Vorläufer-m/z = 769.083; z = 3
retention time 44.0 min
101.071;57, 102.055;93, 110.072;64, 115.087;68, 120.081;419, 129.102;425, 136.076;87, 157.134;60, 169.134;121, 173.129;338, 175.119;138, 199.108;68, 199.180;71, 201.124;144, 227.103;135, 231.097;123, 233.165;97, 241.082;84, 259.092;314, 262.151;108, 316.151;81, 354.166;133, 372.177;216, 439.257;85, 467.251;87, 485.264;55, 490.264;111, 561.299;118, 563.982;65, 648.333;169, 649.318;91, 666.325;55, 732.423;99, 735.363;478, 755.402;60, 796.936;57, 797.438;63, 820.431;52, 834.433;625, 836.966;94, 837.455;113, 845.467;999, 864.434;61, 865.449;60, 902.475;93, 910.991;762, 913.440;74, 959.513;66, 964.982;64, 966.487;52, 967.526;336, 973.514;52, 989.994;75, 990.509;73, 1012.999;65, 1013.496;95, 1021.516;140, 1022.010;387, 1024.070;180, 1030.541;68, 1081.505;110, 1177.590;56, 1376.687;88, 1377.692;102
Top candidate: EELIMPEAWLYKMNLIRR, 90%
Mods: none; Molecular formula: C105H169N27O27S2; Intensity explained: 44%; Bond coverage: 8 of 17; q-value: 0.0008; Protein match: Transcription termination factor Rho (rho, B2UQ10); Measured neutral mass: 2304.227 Da
Peaks accounted for: 102.055 (a1); 136.076 (Y immonium); 175.119 (y1); 199.108 (PE-CO internal); 227.103 (PE internal); 231.097 (a2); 241.082 (b2-H2O); 259.092 (b2); 354.166 (b3-H2O); 372.177 (b3); 467.251 (b4-H2O); 485.264 (b4); 732.423 (y11++); 796.936 (y12++); 797.438 (y12++ M+1); 836.966 (y13-NH3++); 845.467 (y13++); 902.475 (y14-NH3++); 910.991 (y14++); 913.440 (b8); 967.526 (y15++); 1024.070 (y16++); 1081.505 (b9-H2O)
Probably co-isolated: SLDAYLRM[+15.9949]PDVVKFFENPVVSSAVESR, charge 4, m/z 768.65; its peaks: 201.124 (b2); 262.151 (y2); 316.151 (b3); 490.264 (y4); 561.299 (y5); 648.333 (y6); 735.363 (y7); 834.433 (y8); 1376.687 (b12)

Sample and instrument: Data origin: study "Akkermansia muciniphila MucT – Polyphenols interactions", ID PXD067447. The sample analysed here came from Akkermansia muciniphila ATCC BAA-835. Proteins were proteolysed with trypsin. Tandem mass spectra were obtained on Orbitrap Exploris 480 by means of HCD fragmentation.